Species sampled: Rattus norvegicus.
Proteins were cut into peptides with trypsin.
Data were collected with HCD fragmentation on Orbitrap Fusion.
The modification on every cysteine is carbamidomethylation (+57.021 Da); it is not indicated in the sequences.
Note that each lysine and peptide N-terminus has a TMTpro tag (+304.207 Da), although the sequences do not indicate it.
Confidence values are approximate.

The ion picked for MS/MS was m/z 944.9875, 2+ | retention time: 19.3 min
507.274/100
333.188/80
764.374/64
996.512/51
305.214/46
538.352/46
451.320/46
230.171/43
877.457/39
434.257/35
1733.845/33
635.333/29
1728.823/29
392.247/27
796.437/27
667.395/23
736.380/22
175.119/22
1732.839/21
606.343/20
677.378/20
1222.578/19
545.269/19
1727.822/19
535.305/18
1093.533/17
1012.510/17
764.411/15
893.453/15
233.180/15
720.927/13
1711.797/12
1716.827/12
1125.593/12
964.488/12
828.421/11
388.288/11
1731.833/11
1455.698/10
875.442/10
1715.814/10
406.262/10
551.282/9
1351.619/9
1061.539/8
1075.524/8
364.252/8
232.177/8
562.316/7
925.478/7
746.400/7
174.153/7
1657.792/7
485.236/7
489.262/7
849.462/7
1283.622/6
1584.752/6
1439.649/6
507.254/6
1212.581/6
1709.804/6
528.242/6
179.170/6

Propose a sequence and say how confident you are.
{"SDQELSEEESK": "confident, 99%"}

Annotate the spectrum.
- cleaved tag, 305.214
- a1+, 364.252
- b1+, 392.247
- y1+, 451.320
- b2-H2O+, 489.262
- b2+, 507.274
- y2+, 538.352
- b3+, 635.333
- y3+, 667.395
- a4+, 736.380
- b4+, 764.374
- y4+, 796.437
- a5+, 849.462
- b5+, 877.457
- y5+, 925.478
- b6+, 964.488
- y6+, 1012.510
- b7-H2O+, 1075.524
- b7+, 1093.533
- y7+, 1125.593
- b8+, 1222.578
- b9+, 1351.619

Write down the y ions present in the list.
y1, y2, y3, y4, y5, y6 and y7.

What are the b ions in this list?
b1, b2, b3, b4, b5, b6, b7, b8 and b9.

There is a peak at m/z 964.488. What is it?
m/z 964.488: b6+, the first 6 residues (SDQELS), charge 1+.

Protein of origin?
Sacsin (Sacs, D4A1D3), residues 1353 to 1363.